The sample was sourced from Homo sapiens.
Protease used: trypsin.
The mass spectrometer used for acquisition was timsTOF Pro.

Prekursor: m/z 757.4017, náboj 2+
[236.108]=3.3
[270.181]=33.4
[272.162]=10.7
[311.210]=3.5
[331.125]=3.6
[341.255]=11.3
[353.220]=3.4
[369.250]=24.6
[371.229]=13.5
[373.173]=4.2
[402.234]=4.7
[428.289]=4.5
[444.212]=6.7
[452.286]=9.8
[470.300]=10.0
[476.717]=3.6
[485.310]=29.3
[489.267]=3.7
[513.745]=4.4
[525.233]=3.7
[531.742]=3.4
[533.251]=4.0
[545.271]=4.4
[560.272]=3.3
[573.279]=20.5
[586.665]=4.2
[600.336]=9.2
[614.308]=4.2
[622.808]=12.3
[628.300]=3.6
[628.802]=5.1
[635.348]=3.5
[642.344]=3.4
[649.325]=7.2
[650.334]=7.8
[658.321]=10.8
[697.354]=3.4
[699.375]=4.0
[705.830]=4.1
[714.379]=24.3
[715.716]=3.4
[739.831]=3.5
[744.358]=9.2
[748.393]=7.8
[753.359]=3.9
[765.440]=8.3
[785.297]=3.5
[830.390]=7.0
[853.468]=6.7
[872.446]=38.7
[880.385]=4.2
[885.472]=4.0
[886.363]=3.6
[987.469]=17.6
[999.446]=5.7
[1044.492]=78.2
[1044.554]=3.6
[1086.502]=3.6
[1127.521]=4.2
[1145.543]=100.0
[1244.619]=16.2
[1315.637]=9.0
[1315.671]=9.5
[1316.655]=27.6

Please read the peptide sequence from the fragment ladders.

The precursor has m/z 757.4017 and charge 2+, which gives a neutral mass of 1512.789 Da.

In the y series, reading runs from the C-terminus and begins at water plus a proton (19.018):
y(n) 428.289: +409.271 = unidentified residues
y(n) 485.310: +57.021 = G
y(n) 600.336: +115.026 = D
y(n) 714.379: +114.043 = N
y(n) 872.446: +158.067 = a gap consistent with A + S, or G + T
y(n) 987.469: +115.023 = D
y(n) 1044.492: +57.023 = G
y(n) 1145.543: +101.051 = T
y(n) 1244.619: +99.076 = V
y(n) 1315.637: +71.018 = A
Delta mass, final y ion to intact peptide (MH+): 198.16 = unidentified residues

b-ion ladder, read starting at the N-terminus, from a single proton (1.007):
b(n) 270.181: +269.174 = a gap consistent with L/I + R
b(n) 369.250: +99.069 = V
b(n) 470.300: +101.050 = T
b(n) 642.344: +172.044 = a gap consistent with D + G
b(n) 699.375: +57.031 = G
b(n) 1086.502: +387.127 = unidentified residues
Between the last b ion and the whole peptide (MH+ - H2O): 409.28 = unidentified residues

Across the two ladders, b 699.375 to the complement of y 714.379: 101.05 = T

From these steps alone: [198.16]AVTGDGTNDG[409.271].

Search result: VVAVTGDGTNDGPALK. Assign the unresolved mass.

Gap 198.16 -> VV (198.137)
Gap 409.271 -> PALK (409.269)
The peptide's calculated mass is 1512.778 Da.

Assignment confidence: 0.99
Assigned peaks: y4 at 428.29 | y5 at 485.31 | y6 at 600.34 | y7 at 714.38 | y9 at 872.45 | y10 at 987.47 | y11 at 1044.49 | y12 at 1145.54 | y12 2+ at 573.28 | y13 at 1244.62 | y13 2+ at 622.81 | y14 at 1315.64 | y14 2+ at 658.32 | b3 at 270.18 | b4 at 369.25 | b5 at 470.30 | b7 at 642.34 | b8 at 699.38 | b12 at 1086.50 | y7-NH3 at 697.35 | y11-H2O 2+ at 513.75 | y12-H2O at 1127.52 | y13-NH3 2+ at 614.31 | y14-H2O 2+ at 649.33 | b5-H2O at 452.29 | a4 at 341.26 | precursor-H2O 2+ at 748.39 | internal AVT at 272.16 | internal TND at 331.13 | internal VAVT at 371.23 | internal VTGD at 373.17